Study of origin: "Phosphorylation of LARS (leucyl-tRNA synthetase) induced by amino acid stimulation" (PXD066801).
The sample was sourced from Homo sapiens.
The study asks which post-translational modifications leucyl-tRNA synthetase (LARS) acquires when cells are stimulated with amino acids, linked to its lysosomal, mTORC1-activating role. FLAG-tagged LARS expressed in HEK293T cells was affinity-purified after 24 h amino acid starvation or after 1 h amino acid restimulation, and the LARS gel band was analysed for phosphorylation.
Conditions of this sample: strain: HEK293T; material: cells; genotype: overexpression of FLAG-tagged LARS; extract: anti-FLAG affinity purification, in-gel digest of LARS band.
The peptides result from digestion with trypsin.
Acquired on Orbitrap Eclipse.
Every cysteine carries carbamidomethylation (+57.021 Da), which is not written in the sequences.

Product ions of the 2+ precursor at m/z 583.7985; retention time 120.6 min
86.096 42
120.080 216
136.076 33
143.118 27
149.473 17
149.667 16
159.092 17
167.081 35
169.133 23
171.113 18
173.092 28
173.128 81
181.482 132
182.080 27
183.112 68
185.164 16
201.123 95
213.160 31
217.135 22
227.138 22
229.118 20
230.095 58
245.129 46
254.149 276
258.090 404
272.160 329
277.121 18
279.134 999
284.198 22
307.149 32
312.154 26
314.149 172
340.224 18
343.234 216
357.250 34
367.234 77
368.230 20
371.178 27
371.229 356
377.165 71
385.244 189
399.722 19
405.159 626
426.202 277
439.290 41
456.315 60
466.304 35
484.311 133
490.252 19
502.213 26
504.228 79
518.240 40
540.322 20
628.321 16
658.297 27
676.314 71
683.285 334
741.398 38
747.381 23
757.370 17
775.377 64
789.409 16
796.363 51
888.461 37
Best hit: VTAVIPCFPY
Certainty: almost certain
Bond coverage: 7 of 9; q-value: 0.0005; Stretches of unproven order: V1-T2, P6-C7
Peak assignments:
86.096 Imm-L/I
120.080 Imm-F
136.076 Imm-Y
143.118 internal AV-CO
171.113 internal AV
173.092 internal TA
173.128 a2+
182.080 y1+
183.112 b2-H2O+
185.164 internal VI-CO
201.123 b2+
213.160 internal VI
217.135 internal FP-CO
230.095 internal PC-CO
245.129 internal FP
254.149 b3-H2O+
258.090 internal PC
272.160 b3+
279.134 y2+
284.198 internal AVI
343.234 a4+
371.229 b4+
385.244 internal TAVI
405.159 internal PCF
426.202 y3+
456.315 a5+
466.304 b5-H2O+
484.311 b5+
502.213 internal PCFP
518.240 internal IPCF
683.285 y5+
741.398 b7+
796.363 y6+
888.461 b8+